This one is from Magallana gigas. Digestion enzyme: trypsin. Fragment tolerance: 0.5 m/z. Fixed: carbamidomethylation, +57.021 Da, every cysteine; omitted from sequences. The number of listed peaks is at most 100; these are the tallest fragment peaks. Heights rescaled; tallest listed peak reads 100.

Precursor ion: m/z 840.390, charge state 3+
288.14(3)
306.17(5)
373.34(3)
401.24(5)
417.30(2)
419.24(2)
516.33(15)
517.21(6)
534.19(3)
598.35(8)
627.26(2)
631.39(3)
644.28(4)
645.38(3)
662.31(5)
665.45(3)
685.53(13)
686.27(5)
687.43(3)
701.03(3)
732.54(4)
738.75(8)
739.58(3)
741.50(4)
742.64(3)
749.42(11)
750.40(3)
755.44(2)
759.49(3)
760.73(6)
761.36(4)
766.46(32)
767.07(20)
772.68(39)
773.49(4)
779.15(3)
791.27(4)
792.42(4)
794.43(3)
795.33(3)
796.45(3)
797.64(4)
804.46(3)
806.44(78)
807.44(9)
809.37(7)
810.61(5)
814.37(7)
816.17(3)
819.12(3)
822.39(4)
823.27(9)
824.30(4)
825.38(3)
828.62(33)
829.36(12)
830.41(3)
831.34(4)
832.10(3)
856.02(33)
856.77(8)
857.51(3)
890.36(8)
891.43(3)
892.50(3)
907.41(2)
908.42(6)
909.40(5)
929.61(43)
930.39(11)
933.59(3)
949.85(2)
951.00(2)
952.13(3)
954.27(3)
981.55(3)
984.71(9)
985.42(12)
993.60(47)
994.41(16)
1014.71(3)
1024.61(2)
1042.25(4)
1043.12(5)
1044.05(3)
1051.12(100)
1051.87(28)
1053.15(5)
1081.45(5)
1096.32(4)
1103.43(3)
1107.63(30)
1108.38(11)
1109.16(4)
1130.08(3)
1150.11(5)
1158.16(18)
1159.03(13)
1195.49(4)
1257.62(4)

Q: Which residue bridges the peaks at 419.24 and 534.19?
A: Peak-to-peak difference 114.95; matches aspartate (D), residue mass 115.03.

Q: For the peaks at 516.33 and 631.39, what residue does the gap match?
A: The gap is 115.06, which matches aspartate (D), residue mass 115.03.

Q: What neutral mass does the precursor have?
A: A neutral mass of 2518.148 Da follows from (m/z − 1.00728) × 3.

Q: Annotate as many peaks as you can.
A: 417.30: y4, 516.33: y5 +V, 631.39: y6 +D, 1195.49: y11, 598.35: y11²⁺, 856.02: y15²⁺, 929.61: y16²⁺ +F, 993.60: y17²⁺ +Q, 1051.12: y18²⁺ +D, 1107.63: y19²⁺ +L, 738.75: y19³⁺, 1158.16: y20²⁺ +T, 306.17: b3 +GFT, 419.24: b4 +L, 534.19: b5 +D, 662.31: b6 +Q, 809.37: b7 +F, 984.71: y17-H2O²⁺, 772.68: y20³⁺ or b13²⁺, 517.21: y5 iso1

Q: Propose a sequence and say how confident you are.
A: {"GFTLDQFINQCYGNTEDVGKGR": 0.99}

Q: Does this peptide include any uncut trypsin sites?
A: The chain stayed uncut after K20, which makes 1.

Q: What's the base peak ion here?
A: The peak at m/z 1051.12 is the ion y18²⁺, which here means the last 18 residues (DQFINQCYGNTEDVGKGR), charge 2+.